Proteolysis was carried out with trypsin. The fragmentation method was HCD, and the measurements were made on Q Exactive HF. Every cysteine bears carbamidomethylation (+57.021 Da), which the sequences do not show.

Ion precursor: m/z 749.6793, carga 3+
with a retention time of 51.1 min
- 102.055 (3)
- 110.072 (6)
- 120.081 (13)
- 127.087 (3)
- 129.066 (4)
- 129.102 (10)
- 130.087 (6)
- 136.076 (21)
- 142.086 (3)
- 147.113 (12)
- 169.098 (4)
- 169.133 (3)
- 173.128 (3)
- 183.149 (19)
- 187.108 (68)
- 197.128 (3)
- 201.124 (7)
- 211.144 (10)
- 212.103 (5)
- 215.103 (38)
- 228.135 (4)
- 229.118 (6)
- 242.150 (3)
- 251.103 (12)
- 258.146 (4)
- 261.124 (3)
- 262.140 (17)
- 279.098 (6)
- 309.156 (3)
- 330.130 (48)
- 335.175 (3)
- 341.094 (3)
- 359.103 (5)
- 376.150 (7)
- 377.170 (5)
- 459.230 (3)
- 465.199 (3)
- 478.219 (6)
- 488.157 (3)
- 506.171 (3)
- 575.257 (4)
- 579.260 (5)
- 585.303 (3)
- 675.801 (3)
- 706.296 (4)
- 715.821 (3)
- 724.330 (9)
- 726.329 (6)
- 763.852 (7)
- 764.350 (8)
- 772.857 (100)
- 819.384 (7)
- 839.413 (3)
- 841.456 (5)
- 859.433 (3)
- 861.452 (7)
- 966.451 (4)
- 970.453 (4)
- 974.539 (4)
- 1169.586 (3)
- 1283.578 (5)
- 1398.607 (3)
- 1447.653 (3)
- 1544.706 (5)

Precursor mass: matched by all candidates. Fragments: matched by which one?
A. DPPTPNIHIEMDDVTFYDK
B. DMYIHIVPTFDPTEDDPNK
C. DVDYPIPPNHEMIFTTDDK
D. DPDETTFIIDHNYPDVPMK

C, sequence DVDYPIPPNHEMIFTTDDK.

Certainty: almost certain
Marked peaks: 102.055: immonium E, 110.072: immonium H, 120.081: immonium F, 129.102: y1-18, 130.087: y1-17, 136.076: immonium Y, 147.113: y1, 183.149: int. PI-28, 187.108: a2, 211.144: int. PI, 212.103: int. PN, 215.103: b2, 251.103: int. DY-28, 261.124: int. YP, 262.140: y2, 279.098: int. DY, 309.156: int. PPN, 330.130: b3, 376.150: int. DYP, 377.170: y3, 465.199: int. FTTD, 478.219: y4, 575.257: int. PPNHE, 579.260: y5, 675.801: y11^2, 706.296: int. PPNHEM, 715.821: y12-17^2, 724.330: y12^2, 726.329: y6, 763.852: y13-18^2, 764.350: y13-17^2, 772.857: y13^2, 839.413: y7, 970.453: y8, 1447.653: y12, 1544.706: y13